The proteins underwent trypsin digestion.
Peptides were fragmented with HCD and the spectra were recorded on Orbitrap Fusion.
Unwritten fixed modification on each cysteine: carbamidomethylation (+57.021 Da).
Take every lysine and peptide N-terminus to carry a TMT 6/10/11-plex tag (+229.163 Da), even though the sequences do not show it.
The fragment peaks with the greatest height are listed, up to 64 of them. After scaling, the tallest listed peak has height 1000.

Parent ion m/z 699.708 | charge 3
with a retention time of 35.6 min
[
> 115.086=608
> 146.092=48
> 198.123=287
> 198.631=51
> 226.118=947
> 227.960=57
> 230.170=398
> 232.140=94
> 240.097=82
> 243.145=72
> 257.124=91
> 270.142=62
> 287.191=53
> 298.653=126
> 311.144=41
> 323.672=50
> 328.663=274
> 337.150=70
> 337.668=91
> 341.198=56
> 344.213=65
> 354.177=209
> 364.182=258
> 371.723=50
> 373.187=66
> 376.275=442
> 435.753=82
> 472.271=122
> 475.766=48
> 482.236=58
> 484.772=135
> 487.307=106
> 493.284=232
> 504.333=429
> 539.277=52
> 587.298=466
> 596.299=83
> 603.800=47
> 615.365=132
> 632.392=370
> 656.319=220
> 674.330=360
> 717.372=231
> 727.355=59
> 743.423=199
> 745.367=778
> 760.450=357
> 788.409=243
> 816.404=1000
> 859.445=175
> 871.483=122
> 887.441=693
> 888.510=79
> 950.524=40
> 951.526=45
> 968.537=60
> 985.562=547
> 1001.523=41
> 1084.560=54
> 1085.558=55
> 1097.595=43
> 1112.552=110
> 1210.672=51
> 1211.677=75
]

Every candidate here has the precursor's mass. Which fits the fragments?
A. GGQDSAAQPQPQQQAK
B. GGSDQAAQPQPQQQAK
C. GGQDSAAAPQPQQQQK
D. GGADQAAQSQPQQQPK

GGQDSAAAPQPQQQQK, candidate C. The number of matched b and y ions is 8 for A, 6 for B, 17 for C and 3 for D.

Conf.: confident, 99%
Ions assigned:
| m/z | ion |
|---|---|
| 816.404 | b7 |
| 226.118 | PQ internal |
| 745.367 | b6 |
| 887.441 | b8 |
| 985.562 | y6 |
| 587.298 | b4 |
| 376.275 | y1 |
| 504.333 | y2 |
| 230.170 | intact tag |
| 632.392 | y3 |
| 674.330 | b5 |
| 760.450 | y4 |
| 198.123 | PQ-CO internal |
| 788.409 | a7 |
| 493.284 | y6 2+ |
| 717.372 | a6 |
| 656.319 | b5-H2O |
| 354.177 | QPQ internal |
| 743.423 | y4-NH3 |
| 859.445 | a8 |
| 484.772 | y6-NH3 2+ |
| 615.365 | y3-NH3 |
| 472.271 | b3 |
| 871.483 | y5-NH3 |
| 1112.552 | b10 |
| 487.307 | y2-NH3 |
| 257.124 | QQ internal |
| 888.510 | y5 |
| 1211.677 | y8 isotope |
| 344.213 | b2 |
| 968.537 | y6-NH3 |
| 727.355 | b6-H2O |
| 482.236 | QPQQ internal |
| 1085.558 | a10 isotope |
| 1084.560 | a10 |
| 287.191 | b1 |
| 1210.672 | y8 |